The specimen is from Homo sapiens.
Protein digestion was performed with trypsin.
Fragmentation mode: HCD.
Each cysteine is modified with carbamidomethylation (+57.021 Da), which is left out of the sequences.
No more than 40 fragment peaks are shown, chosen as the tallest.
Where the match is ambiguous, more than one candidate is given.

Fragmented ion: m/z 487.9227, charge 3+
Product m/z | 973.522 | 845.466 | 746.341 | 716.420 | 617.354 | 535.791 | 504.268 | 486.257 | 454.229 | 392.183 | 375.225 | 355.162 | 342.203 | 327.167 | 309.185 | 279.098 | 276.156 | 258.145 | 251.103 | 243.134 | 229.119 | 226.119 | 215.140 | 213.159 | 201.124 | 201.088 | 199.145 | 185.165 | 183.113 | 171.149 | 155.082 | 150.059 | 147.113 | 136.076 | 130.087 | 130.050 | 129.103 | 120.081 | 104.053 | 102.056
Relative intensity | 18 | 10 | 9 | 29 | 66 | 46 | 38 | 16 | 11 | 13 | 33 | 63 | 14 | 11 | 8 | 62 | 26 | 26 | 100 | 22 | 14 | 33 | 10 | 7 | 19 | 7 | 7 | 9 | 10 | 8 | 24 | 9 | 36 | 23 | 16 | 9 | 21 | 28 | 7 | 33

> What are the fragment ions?
147.11 [y1]; 276.16 [y2]; 375.23 [y3]; 504.27 [y4]; 617.35 [y5]; 716.42 [y6]; 845.47 [y7]; 973.52 [y9]; 535.79 [y10 2+]; 279.10 [b2]; 392.18 [b3]; 746.34 [b7]; 129.10 [y1-H2O]; 130.09 [y1-NH3]; 258.15 [y2-H2O]; 486.26 [y4-H2O]; 251.10 [a2]; 155.08 [int. PG]; 185.17 [int. VL-CO]; 201.09 [int. AE]; 201.12 [int. EV-CO]; 213.16 [int. VL]; 215.14 [int. LE-CO]; 226.12 [int. PGA]; 229.12 [int. EV]; 243.13 [int. LE]; 342.20 [int. EVL]; 355.16 [int. PGAE]; 454.23 [int. PGAEV]; 102.06 [immonium E]; 136.08 [immonium Y]

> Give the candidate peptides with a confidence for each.
#1 DYIPGAEVLEVEK (very strong)

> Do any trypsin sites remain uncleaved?
None were missed.